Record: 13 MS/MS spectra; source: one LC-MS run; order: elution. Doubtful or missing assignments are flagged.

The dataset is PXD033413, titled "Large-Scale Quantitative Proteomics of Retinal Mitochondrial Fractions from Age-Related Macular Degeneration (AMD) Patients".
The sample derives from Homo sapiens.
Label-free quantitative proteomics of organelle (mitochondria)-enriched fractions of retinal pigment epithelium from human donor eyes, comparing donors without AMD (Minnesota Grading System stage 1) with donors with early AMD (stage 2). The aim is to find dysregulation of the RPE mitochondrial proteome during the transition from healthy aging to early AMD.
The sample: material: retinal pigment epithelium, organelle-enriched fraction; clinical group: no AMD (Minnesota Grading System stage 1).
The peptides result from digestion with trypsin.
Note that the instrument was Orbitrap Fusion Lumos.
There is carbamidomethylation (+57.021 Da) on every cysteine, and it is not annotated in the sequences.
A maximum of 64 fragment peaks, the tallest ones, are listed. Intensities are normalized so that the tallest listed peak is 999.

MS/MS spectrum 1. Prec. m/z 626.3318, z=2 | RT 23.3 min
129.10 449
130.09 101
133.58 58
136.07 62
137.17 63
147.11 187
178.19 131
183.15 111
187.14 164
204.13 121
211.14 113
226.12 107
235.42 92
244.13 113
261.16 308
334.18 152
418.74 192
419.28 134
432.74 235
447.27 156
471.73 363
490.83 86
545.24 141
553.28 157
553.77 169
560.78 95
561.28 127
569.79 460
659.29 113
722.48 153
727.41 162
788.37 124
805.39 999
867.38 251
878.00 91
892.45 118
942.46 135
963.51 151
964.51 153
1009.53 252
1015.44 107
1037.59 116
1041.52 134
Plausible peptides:
  IPVHPND(-h2o)HVNK, probable
Calculated mass: 1250.6520 Da; Share of listed intensity explained: 59%; Source protein: Fumarate hydratase, mitochondrial (FH, P07954)
Annotated peaks:
- y1, 147.11
- y2, 261.16
- y7, 805.39
- y8, 942.46
- y8^2, 471.73
- y9, 1041.52
- y10^2, 569.79
- b2, 211.14
- b4, 447.27
- b8, 892.45
- b10^2, 553.28
- y1-H2O, 129.10
- y1-NH3, 130.09
- y2-NH3, 244.13
- y7-NH3, 788.37
- y10-NH3^2, 561.28
- a2, 183.15
- a4, 419.28
- PND(-h2o)HV internal, 545.24
- PND(-h2o)HVN internal, 659.29

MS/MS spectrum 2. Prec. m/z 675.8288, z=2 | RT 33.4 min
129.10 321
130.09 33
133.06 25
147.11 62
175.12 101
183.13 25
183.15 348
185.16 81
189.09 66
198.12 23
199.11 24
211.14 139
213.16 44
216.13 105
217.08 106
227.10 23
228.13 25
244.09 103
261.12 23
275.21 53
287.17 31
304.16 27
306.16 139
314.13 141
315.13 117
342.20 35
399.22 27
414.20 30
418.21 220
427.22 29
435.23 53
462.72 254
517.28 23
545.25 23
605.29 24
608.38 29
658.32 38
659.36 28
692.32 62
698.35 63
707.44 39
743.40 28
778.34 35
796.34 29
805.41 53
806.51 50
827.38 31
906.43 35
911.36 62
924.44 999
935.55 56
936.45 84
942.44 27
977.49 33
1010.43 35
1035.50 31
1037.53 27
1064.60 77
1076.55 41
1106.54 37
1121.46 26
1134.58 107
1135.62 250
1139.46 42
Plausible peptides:
  SEPIPESND(-h2o)GPVK, favoured
  SEPIPES(-h2o)NDGPVK, outside chance
Source protein: Protein disulfide-isomerase A3 (PDIA3, P30101)
Annotated peaks for the first candidate:
- y1, 147.11
- y6^2, 306.16
- y7, 698.35
- y8, 827.38
- y8^2, 414.20
- y9, 924.44
- y9^2, 462.72
- y10, 1037.53
- y11, 1134.58
- b2, 217.08
- b3, 314.13
- b4, 427.22
- y1-H2O, 129.10
- y1-NH3, 130.09
- y9-H2O, 906.43
- a2, 189.09
- a4, 399.22

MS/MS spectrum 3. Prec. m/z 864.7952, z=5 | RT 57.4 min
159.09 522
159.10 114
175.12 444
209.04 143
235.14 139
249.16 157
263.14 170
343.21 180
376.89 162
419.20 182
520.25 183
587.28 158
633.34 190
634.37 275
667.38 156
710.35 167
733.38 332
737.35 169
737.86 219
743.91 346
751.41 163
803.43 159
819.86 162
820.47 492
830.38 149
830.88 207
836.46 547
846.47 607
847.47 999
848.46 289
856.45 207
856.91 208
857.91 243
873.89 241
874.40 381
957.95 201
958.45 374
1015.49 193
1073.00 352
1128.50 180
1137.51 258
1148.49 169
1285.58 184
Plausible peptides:
  YLPHHSAHSSQLDADSWIENDSLSVDKHGDDQPDSSSLK with an M+2 precursor, uncertain
  YLPHHSAHSSQLDADSWIEN(deam)DSLSVDKHGDDQPDSSSLK with an M+1 precursor, outside chance
Annotated peaks for the first candidate:
- y7, 733.38
- y11, 1148.49
- y12, 1285.58
- y16^2, 857.91
- y18^2, 957.95
- b13^2, 737.35
- b15^2, 830.38
- b16^2, 873.89
- y9-H2O, 958.45
- y21-NH3^2, 1128.50
- a2, 249.16
- imm W, 159.09
- b13^2+i, 737.86
- b15^2+i, 830.88

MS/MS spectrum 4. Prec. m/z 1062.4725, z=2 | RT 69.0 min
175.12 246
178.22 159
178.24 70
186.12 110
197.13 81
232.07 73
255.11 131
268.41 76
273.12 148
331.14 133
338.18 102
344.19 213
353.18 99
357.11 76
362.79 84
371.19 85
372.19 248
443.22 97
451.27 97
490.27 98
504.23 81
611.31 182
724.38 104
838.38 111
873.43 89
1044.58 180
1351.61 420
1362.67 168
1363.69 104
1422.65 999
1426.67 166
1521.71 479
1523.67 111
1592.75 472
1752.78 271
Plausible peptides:
  GTNVCAVAN(-nh3)GGCQQLCLYR, outside chance
  GTNVCAVANGGCQ(-nh3)QLCLYR, outside chance
  GTNVCAVANGGCQQ(-nh3)LCLYR, outside chance
Annotated peaks for the first candidate:
- y1, 175.12
- y2, 338.18
- y3, 451.27
- y4, 611.31
- y5, 724.38
- y11, 1351.61
- y12, 1422.65
- y13, 1521.71
- y14, 1592.75
- y15, 1752.78
- b3, 273.12
- b4, 372.19
- b3-H2O, 255.11
- a4, 344.19
- CA internal, 232.07
- VCA internal, 331.14

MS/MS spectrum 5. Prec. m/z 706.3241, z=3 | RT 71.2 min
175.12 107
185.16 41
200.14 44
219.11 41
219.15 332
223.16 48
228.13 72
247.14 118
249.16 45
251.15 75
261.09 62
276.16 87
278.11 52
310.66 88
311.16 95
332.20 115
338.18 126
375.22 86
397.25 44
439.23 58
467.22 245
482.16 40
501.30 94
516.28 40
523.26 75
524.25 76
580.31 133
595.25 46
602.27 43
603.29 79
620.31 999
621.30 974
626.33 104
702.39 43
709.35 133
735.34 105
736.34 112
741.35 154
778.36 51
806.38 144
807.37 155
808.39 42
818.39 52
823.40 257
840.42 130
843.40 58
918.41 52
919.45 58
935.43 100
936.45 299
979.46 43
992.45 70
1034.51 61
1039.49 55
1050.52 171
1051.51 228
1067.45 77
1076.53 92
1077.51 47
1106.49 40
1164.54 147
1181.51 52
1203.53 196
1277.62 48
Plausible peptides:
  SELHIENLN(deam)MEADPGQYR, probable
Calculated mass: 2115.9531 Da; Share of listed intensity explained: 39%; Source protein: Basigin (BSG, P35613)
Annotated peaks:
- y1, 175.12
- y2, 338.18
- y4, 523.26
- y5, 620.31
- y5^2, 310.66
- y6, 735.34
- y7, 806.38
- y8, 935.43
- b4, 467.22
- b5, 580.31
- b6, 709.35
- b7, 823.40
- b9, 1051.51
- y5-NH3, 603.29
- b8-NH3, 919.45
- b10-H2O, 1164.54
- a4, 439.23

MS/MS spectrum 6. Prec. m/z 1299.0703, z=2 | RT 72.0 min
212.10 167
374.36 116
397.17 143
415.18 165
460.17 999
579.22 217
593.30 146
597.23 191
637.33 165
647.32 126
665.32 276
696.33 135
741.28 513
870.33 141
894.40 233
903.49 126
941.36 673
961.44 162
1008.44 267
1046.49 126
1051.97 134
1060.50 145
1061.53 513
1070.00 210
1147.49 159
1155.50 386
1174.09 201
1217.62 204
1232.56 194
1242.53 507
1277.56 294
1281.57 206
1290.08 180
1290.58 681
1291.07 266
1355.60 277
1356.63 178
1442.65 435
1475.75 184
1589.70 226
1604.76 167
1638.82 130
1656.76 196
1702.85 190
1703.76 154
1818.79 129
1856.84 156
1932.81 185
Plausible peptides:
  TPSELHNDNFSLSTIAEGSHPNDD, secure
Calculated mass: 2596.1314 Da; Share of listed intensity explained: 69%
Annotated peaks:
- y4, 460.17
- y5, 597.23
- y7, 741.28
- y8, 870.33
- y9, 941.36
- y15, 1589.70
- y16, 1703.76
- y17, 1818.79
- y18, 1932.81
- b4, 415.18
- b6, 665.32
- b8, 894.40
- b9, 1008.44
- b10, 1155.50
- b11, 1242.53
- b12, 1355.60
- b13, 1442.65
- b15, 1656.76
- b17, 1856.84
- b23^2, 1232.56
- y5-H2O, 579.22
- y21-H2O^2, 1147.49
- b4-H2O, 397.17
- b6-H2O, 647.32
- b20-H2O^2, 1060.50
- a6, 637.33
- precursor-H2O^2, 1290.08
- precursor-NH3^2, 1290.58
- PN internal, 212.10

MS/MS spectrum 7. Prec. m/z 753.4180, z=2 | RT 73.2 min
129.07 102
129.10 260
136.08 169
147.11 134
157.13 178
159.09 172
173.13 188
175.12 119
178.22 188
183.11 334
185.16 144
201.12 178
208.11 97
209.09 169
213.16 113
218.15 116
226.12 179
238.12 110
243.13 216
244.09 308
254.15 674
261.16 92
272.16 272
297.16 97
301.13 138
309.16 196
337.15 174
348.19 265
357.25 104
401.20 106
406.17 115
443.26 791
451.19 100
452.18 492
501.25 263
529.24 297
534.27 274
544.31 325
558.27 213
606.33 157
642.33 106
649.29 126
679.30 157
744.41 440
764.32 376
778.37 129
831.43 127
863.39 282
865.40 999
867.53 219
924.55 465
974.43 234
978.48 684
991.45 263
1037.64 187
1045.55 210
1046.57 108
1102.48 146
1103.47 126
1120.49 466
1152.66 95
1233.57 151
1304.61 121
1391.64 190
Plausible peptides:
  QPGADLGPLITPQAK, secure
Calculated mass: 1504.8249 Da; Share of listed intensity explained: 33%; Source protein: Methylmalonate-semialdehyde/malonate-semialdehyde dehydrogenase [acylating], mitochondrial (ALDH6A1, Q02252)
Annotated peaks:
- y1, 147.11
- y2, 218.15
- y4, 443.26
- y5, 544.31
- y8, 867.53
- y9, 924.55
- y10, 1037.64
- y11, 1152.66
- b2, 226.12
- y1-H2O, 129.10
- y2-NH3, 201.12
- b2-H2O, 208.11
- b2-NH3, 209.09
- b4-NH3, 337.15
- b5-H2O, 451.19
- b5-NH3, 452.18
- b9-H2O, 831.43
- precursor-H2O^2, 744.41
- GAD internal, 244.09
- PQA internal, 297.16

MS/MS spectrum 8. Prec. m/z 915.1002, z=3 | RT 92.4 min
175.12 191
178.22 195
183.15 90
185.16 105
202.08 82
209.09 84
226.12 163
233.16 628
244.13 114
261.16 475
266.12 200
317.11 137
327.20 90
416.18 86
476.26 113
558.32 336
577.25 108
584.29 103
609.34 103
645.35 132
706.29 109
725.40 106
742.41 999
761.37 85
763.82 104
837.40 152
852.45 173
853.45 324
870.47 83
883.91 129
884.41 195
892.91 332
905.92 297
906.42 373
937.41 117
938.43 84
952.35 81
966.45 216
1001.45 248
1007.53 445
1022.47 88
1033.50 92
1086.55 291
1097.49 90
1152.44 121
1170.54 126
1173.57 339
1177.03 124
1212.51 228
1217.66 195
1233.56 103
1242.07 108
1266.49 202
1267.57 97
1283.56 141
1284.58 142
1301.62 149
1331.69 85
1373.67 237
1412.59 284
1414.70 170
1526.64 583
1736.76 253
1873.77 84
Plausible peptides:
  FIVD(-h2o)GWHEMDAENPLHQPSPSLNK, favoured
Annotated peaks:
- y5, 558.32
- y6, 645.35
- y7, 742.41
- y8, 870.47
- y9, 1007.53
- y11, 1217.66
- y11^2, 609.34
- y12, 1331.69
- y18^2, 1022.47
- b2, 261.16
- b7, 837.40
- b8, 966.45
- b9, 1097.49
- b10, 1212.51
- b11, 1283.56
- b12, 1412.59
- b13, 1526.64
- b13^2, 763.82
- b15, 1736.76
- b16^2, 937.41
- b17^2, 1001.45
- b22^2, 1242.07
- y2-NH3, 244.13
- y8-H2O, 852.45
- y8-NH3, 853.45
- b21-NH3^2, 1177.03
- b22-NH3^2, 1233.56
- a2, 233.16
- QP internal, 226.12
- HQ internal, 266.12
- PLHQ internal, 476.26

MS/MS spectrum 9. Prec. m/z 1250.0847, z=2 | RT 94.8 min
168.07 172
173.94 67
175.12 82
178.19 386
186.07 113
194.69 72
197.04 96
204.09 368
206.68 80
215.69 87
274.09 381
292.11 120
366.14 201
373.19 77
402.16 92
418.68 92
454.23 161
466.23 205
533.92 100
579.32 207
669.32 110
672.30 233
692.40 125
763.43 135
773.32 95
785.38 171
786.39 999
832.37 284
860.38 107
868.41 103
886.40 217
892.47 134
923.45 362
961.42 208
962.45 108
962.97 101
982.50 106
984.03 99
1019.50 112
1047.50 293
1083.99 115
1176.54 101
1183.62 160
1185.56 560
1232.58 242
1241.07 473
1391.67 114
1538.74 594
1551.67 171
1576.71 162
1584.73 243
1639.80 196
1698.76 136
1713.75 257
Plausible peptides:
  Q(deam)GGASQSDKTPEELFHPLGADSQV, probable
Calculated mass: 2498.1561 Da; Share of listed intensity explained: 46%; Source protein: Solute carrier family 2, facilitated glucose transporter member 1 (SLC2A1, P11166)
Annotated peaks:
- y8, 786.39
- y9, 923.45
- y11, 1183.62
- y14, 1538.74
- y15, 1639.80
- y23^2, 1185.56
- b5, 402.16
- b9, 860.38
- b10, 961.42
- b15, 1576.71
- b16, 1713.75
- b18^2, 962.45
- b21^2, 1083.99
- y23-H2O^2, 1176.54
- a9, 832.37
- precursor-H2O^2, 1241.07
- PLGAD internal, 454.23

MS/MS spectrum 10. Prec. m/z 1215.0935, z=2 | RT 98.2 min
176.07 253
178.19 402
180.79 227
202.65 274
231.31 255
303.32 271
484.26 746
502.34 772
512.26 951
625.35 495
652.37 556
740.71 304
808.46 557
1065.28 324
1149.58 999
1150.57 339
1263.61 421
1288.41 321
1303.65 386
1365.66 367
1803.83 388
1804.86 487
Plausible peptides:
  FINHIFEYTNPEDGVTYQIK with an M+1 precursor, probable
Calculated mass: 2427.1747 Da; Share of listed intensity explained: 51%; Source protein: Peroxisomal coenzyme A diphosphatase NUDT7 (NUDT7, P0C024)
Annotated peaks:
- y5, 652.37
- y7, 808.46
- y10, 1149.58
- y11, 1263.61
- y15, 1803.83
- b4, 512.26
- b5, 625.35
- a4, 484.26

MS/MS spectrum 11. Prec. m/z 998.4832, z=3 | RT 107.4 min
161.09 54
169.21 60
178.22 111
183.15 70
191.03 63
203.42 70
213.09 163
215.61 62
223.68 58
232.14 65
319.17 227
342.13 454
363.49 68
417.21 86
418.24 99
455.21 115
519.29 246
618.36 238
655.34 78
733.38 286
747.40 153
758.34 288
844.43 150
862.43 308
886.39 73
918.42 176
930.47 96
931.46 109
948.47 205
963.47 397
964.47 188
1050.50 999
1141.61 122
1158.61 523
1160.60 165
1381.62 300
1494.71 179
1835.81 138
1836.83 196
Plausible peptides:
  KLDNYLNSPLPDEID(-h2o)AYSTEDVTVSGR, probable
Calculated mass: 2992.4302 Da; Share of listed intensity explained: 80%; Source protein: Chloride intracellular channel protein 6 (CLIC6, Q96NY7)
Annotated peaks:
- y2, 232.14
- y3, 319.17
- y4, 418.24
- y5, 519.29
- y6, 618.36
- y7, 733.38
- y8, 862.43
- y9, 963.47
- y10, 1050.50
- y13, 1381.62
- y14, 1494.71
- y17, 1835.81
- y17^2, 918.42
- b6, 747.40
- b8, 948.47
- b10, 1158.61
- b7-NH3, 844.43
- b8-H2O, 930.47
- b8-NH3, 931.46
- b10-NH3, 1141.61
- PD internal, 213.09
- PDE internal, 342.13
- LPDE internal, 455.21
- y17+i, 1836.83

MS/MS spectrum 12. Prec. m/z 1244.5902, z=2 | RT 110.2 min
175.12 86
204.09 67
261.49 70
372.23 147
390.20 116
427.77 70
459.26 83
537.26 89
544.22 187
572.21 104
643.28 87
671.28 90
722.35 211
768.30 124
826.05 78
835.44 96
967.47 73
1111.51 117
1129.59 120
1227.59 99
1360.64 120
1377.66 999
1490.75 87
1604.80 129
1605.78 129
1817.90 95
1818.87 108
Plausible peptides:
  GSD(-h2o)CGIVNVNIPTSGAEIGGAFGGEK, outside chance
  GS(-h2o)DCGIVNVNIPTSGAEIGGAFGGEK, outside chance
Annotated peaks for the first candidate:
- y4, 390.20
- y5, 537.26
- y8, 722.35
- y9, 835.44
- y15, 1377.66
- y16, 1490.75
- y17, 1604.80
- y19, 1817.90
- b6, 572.21
- b7, 671.28
- b11, 1111.51
- y15-NH3, 1360.64
- b8-NH3, 768.30
- a7, 643.28

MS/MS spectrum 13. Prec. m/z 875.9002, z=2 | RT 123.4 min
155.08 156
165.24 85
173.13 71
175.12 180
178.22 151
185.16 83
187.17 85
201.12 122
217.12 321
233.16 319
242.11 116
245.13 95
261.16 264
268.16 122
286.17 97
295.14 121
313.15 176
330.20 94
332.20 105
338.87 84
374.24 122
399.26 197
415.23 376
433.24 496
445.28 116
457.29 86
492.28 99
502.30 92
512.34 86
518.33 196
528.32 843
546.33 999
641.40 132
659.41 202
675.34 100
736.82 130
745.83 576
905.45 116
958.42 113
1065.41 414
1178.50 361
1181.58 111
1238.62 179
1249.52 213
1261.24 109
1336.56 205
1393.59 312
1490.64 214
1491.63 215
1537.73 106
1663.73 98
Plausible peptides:
  FIPGSALN(-nh3)GMVEMMDR, outside chance
Annotated peaks:
- y1, 175.12
- y9, 1065.41
- y10, 1178.50
- y11, 1249.52
- y12, 1336.56
- y13, 1393.59
- y14, 1490.64
- y14^2, 745.83
- b2, 261.16
- b4, 415.23
- y14-H2O^2, 736.82
- b12-H2O, 1181.58
- a2, 233.16
- PGS internal, 242.11
- IPG internal, 268.16
- PGSA internal, 313.15